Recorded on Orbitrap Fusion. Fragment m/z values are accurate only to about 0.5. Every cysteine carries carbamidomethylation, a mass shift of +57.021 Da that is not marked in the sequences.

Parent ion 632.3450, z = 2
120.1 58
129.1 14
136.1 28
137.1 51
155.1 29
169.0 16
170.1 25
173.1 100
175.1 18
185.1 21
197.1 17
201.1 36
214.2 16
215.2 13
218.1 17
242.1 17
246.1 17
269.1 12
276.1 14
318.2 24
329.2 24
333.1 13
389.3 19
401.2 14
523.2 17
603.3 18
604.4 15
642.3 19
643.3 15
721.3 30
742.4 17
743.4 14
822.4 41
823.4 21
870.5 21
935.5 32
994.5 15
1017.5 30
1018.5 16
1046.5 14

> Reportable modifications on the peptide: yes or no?
Yes, specifically a heavy SILAC label on K11.

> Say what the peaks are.
120.1 is immonium F, 136.1 is immonium Y, 137.1 is y1-H2O, 155.1 is y1, 173.1 is a2, 201.1 is b2, 318.2 is y2, 329.2 is b3, 389.3 is y3, 721.3 is y6, 822.4 is y7, 823.4 is y7 isotope, 935.5 is y8, 1046.5 is y9-NH3

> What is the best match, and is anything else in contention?
* SLQLTGFQAYK[Label:13C(6)15N(2)]	99%

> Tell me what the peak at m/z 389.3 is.
The peak at m/z 389.3 belongs to y3, i.e. the last 3 residues (AYK), charge 1+.

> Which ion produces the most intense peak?
m/z 173.1 is assigned as a2, that is, the first 2 residues (SL), charge 1+, minus CO.

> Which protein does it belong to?
Vacuolar protein sorting-associated protein 11 homolog (VPS11, Q9H270), residues 74 to 84.